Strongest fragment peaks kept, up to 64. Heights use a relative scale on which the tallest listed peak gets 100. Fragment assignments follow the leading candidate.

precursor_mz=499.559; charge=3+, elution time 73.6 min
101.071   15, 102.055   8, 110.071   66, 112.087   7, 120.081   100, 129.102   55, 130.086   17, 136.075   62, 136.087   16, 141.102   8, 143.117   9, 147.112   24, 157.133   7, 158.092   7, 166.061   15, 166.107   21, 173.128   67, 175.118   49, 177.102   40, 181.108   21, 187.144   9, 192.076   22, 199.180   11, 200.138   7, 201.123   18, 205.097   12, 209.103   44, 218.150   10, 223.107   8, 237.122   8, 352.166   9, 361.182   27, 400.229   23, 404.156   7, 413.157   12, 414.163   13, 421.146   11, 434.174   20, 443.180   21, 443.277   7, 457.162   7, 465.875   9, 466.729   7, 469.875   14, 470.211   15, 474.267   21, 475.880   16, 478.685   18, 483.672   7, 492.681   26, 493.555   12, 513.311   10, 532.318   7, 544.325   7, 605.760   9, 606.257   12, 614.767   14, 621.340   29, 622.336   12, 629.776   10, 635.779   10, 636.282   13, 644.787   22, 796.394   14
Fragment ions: no ion series assigned
Match: unidentified
Measured neutral mass: 1495.655 Da

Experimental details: This sample is of Saccharomycopsis capsularis origin. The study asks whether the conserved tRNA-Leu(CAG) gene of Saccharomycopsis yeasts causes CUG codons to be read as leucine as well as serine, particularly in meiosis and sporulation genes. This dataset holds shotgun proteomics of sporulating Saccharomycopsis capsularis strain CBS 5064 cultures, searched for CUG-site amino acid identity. Conditions of this sample: strain: CBS 5064; material: cells; treatment: sporulation conditions; medium: YM agar; time: 24 days at 25 °C. The proteins had been digested by trypsin. Tandem mass spectra were obtained on Q Exactive by means of HCD fragmentation.